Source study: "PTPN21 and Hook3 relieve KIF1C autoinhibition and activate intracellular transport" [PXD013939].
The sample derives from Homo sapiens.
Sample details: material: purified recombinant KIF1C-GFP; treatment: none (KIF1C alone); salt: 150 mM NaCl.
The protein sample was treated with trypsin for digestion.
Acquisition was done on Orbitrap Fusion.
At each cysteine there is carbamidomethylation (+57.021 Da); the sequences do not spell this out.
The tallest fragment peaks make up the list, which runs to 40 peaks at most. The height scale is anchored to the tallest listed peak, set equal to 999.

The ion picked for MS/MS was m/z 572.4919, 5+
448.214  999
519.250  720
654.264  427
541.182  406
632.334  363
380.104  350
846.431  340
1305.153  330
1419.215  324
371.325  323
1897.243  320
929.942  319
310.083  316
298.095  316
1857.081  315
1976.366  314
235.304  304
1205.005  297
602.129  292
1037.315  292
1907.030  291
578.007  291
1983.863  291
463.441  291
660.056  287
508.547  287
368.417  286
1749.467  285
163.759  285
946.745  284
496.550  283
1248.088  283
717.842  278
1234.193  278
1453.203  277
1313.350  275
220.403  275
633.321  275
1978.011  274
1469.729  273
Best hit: CHDQLTGLDSEKVSKISLVDLAGSER selected as M+1
Probability correct: 90%
Mods: only the fixed ones
Molecular formula: C119H201N35O44S
Explained intensity: 27%
Bond coverage: 7 of 25
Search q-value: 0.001
Source protein: Kinesin-like protein KIF1C (KIF1C, O43896)
Organism: Homo sapiens
Precursor neutral mass: 2857.423 Da (M+1 peak)
Residues whose order the peaks leave open: C1-H2, D3-Q4, T6-L18, V19-D20, G23-R26
Matched peaks:
298.095	b2
448.214	y4
519.250	y5
541.182	b4
632.334	y6
654.264	b5
846.431	y8